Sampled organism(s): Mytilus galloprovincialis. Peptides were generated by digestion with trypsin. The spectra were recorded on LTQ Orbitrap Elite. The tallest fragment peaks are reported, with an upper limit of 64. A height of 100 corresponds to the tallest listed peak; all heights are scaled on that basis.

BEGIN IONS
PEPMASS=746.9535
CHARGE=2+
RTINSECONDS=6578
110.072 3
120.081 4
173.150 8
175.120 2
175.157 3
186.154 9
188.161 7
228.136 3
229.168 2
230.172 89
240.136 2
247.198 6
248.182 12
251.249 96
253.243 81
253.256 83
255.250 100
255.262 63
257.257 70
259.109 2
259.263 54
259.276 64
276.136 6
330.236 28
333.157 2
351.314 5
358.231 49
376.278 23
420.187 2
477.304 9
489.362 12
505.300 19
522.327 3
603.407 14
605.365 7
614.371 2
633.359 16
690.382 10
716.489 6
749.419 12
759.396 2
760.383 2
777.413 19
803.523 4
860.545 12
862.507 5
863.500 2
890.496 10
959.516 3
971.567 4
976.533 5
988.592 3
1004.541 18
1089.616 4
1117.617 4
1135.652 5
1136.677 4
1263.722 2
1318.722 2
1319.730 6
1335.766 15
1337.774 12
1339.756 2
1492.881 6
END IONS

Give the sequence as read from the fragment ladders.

The neutral mass calculated from the precursor m/z 746.9535 and charge 2+ is 1491.892 Da.

y-ion series, C-terminus onward, starting at 19.018 (water plus a proton):
y1 376.278: +357.260 = K(+229.16)
y2 489.362: +113.084 = L/I
y3 603.407: +114.045 = N
y4 716.489: +113.082 = L/I
y5 803.523: +87.034 = S
y6 860.545: +57.022 = G
What is left from the last y ion to MH+: 632.35 = an unassigned stretch

The b-ion series, read from the N-terminus, with a start of 1.007 (one proton):
b1 358.231: +357.224 = Q with the terminal +229.16
b2 505.300: +147.069 = F
b3 633.359: +128.059 = Q
b4 690.382: +57.023 = G
b5 777.413: +87.031 = S
b6 890.496: +113.083 = L/I
b7 1004.541: +114.045 = N
b8 1117.617: +113.076 = L/I
Last b -> MH+ - H2O (whole peptide): 357.27 = K(+229.16)

The sequence assigned to this spectrum is (tmt)-QFQGSLNIK(tmt), and its computed mass is 1491.882 Da. The steps do not tell L from I, so the letters chosen there are not shown by the ladders.

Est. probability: 0.99
Identified fragments:
120.081  Imm-F
230.172  intact tag
330.236  a(1)
333.157  internal-FQG
358.231  b(1)
376.278  y(1)
420.187  internal-FQGS
477.304  a(2)
489.362  y(2)
505.300  b(2)
603.407  y(3)
605.365  a(3)
633.359  b(3)
690.382  b(4)
716.489  y(4)
749.419  a(5)
759.396  b(5)-H2O
760.383  b(5)-NH3
777.413  b(5)
803.523  y(5)
860.545  y(6)
862.507  a(6)
890.496  b(6)
1004.541  b(7)
1117.617  b(8)